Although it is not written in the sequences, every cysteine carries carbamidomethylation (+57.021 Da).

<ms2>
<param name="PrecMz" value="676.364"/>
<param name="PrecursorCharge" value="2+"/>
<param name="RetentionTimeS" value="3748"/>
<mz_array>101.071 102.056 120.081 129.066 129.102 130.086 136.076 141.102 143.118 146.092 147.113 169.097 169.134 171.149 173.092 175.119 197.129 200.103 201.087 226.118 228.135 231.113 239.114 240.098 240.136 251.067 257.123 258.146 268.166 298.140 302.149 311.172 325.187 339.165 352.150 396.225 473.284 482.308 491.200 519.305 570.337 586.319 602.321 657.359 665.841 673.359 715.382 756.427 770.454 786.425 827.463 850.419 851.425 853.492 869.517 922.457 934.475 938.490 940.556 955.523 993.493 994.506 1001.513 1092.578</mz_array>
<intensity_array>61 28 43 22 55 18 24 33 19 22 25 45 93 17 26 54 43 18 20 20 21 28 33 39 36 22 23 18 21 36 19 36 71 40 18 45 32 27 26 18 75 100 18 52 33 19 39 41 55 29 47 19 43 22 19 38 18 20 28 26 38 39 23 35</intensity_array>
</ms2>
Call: [+42.0106]-SAPVQAVAPAAAEK
Chance of being right: 0.99
Mods: acetylation on the N-terminus
Molecular formula: C59H98N16O20
Species: Chlorella vulgaris
Residues whose order the peaks leave open: S1-A2, P9-E13
Ions assigned:
  101.071 imm. Q
  102.056 a1
  129.102 y1-H2O
  130.086 y1-NH3
  147.113 y1
  173.092 a2
  201.087 b2
  240.136 int APA
  258.146 y2-H2O
  268.166 int APV
  298.140 b3
  311.172 int APAA
  325.187 int PVQ
  396.225 int APVQ
  586.319 y6
  657.359 y7
  756.427 y8
  827.463 y9
  938.490 y10-NH3
  955.523 y10

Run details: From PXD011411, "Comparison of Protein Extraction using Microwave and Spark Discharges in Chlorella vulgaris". Material from Chlorella vulgaris was analysed. Recorded for this sample: material: whole cells; treatment: spark discharge; extract: pellet; time: directly processed. Peptides were produced with trypsin as the protease. MS/MS on Q Exactive, fragmentation by HCD.